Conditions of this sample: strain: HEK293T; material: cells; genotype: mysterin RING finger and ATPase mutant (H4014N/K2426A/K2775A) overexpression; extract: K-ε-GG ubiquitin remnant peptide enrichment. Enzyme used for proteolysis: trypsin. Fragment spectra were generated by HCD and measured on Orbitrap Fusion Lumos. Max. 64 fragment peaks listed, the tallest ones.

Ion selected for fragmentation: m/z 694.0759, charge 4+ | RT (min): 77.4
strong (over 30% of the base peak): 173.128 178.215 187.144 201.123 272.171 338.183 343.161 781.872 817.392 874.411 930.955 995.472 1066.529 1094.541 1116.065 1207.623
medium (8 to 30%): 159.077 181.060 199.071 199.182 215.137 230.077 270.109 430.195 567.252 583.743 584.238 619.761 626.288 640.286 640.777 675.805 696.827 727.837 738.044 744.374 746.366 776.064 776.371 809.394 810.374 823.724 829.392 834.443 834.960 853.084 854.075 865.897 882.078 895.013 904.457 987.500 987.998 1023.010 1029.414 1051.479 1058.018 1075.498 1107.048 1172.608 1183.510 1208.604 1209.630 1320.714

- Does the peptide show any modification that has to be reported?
  Yep: acetylation on the N-terminus, carbamidomethylation on C4 and a diglycine remnant of ubiquitin on K18.

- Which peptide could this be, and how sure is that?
    [Acetyl]-SSAC[Carbamidomethyl]DAGDHYPLHLLVWK[GG]NDYR, secure

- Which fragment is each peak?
  - 199.07: b2-H2O
- 270.11: b3-H2O
- 338.18: y2
- 567.25: y4
- 776.06: y18³⁺
- 809.39: y5
- 829.39: y19³⁺
- 834.44: y12²⁺
- 853.08: y20³⁺
- 882.08: y21³⁺
- 995.47: y6
- 1094.54: y7
- 1207.62: y8
- 1320.71: y9

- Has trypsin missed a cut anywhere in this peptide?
  No missed sites.

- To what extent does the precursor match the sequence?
  The m/z calculates to 694.0751, so the error is +1.1 ppm.

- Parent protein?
  Ankyrin repeat domain-containing protein 13A (ANKRD13A, Q8IZ07), residues 2 to 23.